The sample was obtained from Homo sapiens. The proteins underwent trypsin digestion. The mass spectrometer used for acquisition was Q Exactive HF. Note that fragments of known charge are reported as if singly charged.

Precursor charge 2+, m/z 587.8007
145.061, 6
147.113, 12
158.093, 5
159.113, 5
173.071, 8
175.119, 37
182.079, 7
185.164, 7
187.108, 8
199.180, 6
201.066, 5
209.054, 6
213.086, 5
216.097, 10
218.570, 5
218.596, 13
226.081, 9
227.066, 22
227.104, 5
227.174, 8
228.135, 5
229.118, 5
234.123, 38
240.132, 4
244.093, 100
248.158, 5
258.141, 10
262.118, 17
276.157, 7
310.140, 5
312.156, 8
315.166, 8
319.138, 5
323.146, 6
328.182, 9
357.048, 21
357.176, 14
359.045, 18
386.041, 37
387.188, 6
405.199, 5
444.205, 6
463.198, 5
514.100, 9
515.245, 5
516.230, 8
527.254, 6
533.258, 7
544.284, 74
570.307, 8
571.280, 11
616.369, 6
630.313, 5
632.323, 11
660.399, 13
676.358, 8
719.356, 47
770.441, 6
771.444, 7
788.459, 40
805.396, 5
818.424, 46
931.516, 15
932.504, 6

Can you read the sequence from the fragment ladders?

Charge 2+ and m/z 587.8007 put the neutral mass of the precursor at 1173.587 Da.

y series from the C-terminal end, starting value H2O + H+ (19.018):
y1 147.113: +128.095 = K
y2 276.157: +129.044 = E
y3 405.199: +129.042 = E
y4 533.258: +128.059 = Q
y5 632.323: +99.065 = V
y6 719.356: +87.033 = S
y7 818.424: +99.068 = V
y8 931.516: +113.092 = L/I
What remains between the final y ion and the whole peptide (MH+)? 243.08 = a gap that may be D + Q, or E + N (this step gives no order)

b series, N-terminal end first, starting from the mass of a proton (1.007):
b2 244.093: +243.086 = a gap that may be D + Q, or E + N, or G + W (this step gives no order)
b3 357.176: +113.083 = L/I

Result: {243.086}LVSVQEEK, incomplete where a mass is shown. L stands for leucine or isoleucine, which have the same mass.

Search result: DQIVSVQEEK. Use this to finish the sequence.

DQ accounts for the 243.086 gap (calc. 243.086).
Total: 1173.588 Da calculated, 1173.587 Da from the precursor.

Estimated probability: 99%
Ions assigned:
ion	m/z
y1	147.113
a2	216.097
b2-H2O	226.081
b2-NH3	227.066
b2	244.093
y2	276.157
int. SVQ	315.166
b3	357.176
y3-H2O	387.188
y3	405.199
int. SVQE	444.205
y4-H2O	515.245
y4-NH3	516.230
y4	533.258
y5	632.323
y6	719.356
y7	818.424
y8	931.516